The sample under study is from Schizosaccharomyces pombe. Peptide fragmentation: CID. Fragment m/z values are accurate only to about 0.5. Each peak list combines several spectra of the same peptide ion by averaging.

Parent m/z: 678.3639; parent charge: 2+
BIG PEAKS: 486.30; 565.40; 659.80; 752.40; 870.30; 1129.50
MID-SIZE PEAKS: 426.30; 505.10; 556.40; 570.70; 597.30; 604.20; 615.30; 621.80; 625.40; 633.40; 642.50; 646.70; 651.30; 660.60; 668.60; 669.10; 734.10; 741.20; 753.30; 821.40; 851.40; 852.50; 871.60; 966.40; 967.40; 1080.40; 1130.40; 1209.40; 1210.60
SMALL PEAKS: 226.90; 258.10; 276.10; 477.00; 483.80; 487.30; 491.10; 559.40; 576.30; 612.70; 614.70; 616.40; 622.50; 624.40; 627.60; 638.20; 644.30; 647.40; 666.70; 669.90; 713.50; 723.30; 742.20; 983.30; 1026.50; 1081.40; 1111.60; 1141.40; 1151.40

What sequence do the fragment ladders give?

The precursor's neutral mass is 1354.713 Da, given m/z 678.3639 and charge 2+.

y ions in order from the C-terminus, measured from water plus a proton (19.018):
y2 276.10: +257.08 = a gap (could be A + W, or E + K/Q, or R + T, in either order)
y4 486.30: +210.20 = a gap (could be L/I + P, in either order)
y5 615.30: +129.00 = E
y6 752.40: +137.10 = H
y7 851.40: +99.00 = V
y8 966.40: +115.00 = D
y9 1129.50: +163.10 = Y
The last y ion falls 226.22 short of MH+, which corresponds to a gap (could be E + P, or L/I + L/I, in either order)

b ladder (N-terminus first), start = proton (1.007):
b2 226.90: +225.89 = a gap (could be E + P, or L/I + L/I, in either order)
b4 505.10: +278.20 = a gap (could be D + Y, or F + M, or M + M(+15.99), in either order)
b5 604.20: +99.10 = V
b6 741.20: +137.00 = H
b7 870.30: +129.10 = E
b9 1080.40: +210.10 = a gap (could be L/I + P, in either order)
b10 1209.40: +129.00 = E
Beyond the last b ion, up to the whole peptide (MH+, less water): 128.31 = K/Q

From these steps alone: <225.89>YDVHE<210.10>E(K/Q).

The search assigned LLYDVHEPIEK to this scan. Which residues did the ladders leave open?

- LL: calculated 226.168, observed 225.89
- PI: calculated 210.137, observed 210.10
Whole peptide: calculated 1354.713 Da, measured 1354.713.

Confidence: 0.99
Assignments:
b2	226.90
y2-H2O	258.10
y2	276.10
y7++	426.30
y8++	483.80
y4	486.30
b4	505.10
y9++	565.40
a5	576.30
y5-H2O	597.30
b5	604.20
y5	615.30
y5 isotope	616.40
y10++	621.80
precursor-H2O++	669.10
b6-H2O	723.30
b6	741.20
b6 isotope	742.20
y6	752.40
y6 isotope	753.30
y7	851.40
y7 isotope	852.50
b7	870.30
y8	966.40
b9	1080.40
b9 isotope	1081.40
y9-H2O	1111.60
y9	1129.50
y9 isotope	1130.40
b10	1209.40
b10 isotope	1210.60